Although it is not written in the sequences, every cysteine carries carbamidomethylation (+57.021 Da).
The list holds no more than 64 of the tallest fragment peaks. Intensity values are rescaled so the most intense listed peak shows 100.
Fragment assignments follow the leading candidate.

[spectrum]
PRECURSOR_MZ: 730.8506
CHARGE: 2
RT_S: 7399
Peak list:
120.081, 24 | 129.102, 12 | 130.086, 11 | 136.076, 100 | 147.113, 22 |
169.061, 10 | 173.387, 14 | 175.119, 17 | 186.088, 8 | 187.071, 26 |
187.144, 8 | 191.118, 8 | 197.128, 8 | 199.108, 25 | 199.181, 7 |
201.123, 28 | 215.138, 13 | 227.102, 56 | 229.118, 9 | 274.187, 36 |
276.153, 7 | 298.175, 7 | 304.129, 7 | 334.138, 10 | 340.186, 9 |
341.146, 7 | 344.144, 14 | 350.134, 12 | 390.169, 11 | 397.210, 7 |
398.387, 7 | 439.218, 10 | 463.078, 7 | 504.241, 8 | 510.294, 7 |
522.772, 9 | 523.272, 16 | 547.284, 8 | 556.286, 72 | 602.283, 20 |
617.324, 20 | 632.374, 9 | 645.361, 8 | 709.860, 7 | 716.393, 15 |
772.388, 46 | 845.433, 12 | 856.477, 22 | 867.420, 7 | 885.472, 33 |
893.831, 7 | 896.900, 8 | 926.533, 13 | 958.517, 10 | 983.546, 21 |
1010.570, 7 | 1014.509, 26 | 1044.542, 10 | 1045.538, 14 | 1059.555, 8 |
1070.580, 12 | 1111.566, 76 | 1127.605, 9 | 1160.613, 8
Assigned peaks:
ion	m/z
y_1	147.113
y_2	276.153
y_3	439.218
y_4	602.283
y_6	772.388
y_7	885.472
y_8	1014.509
y_9	1111.566
y_9++	556.286
b_2	187.071
b_3	350.134
y_1-H2O	129.102
y_1-NH3	130.086
y_9-H2O++	547.284
b_2-H2O	169.061
internal PE-CO	199.108
internal PE	227.102
internal PEI	340.186
internal YPE	390.169
internal PEIG	397.210
internal PEIGL	510.294
immonium Y	136.076
Candidate sequences:
#1 EGYPEIGLYYEK (99%)
Modifications: none
Molecular formula: C69H97N13O22
Theoretical neutral mass: 1459.6871 Da
Matched intensity: 55%
Precursor neutral mass: 1459.687 Da
Order not fixed by the main ion series: E1-G2, G7-L8

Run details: Conditions of this sample: organism: human gut microbiota; material: fecal microbes (stool). Protein cleavage by trypsin. Fragmentation: HCD; instrument: Orbitrap Fusion.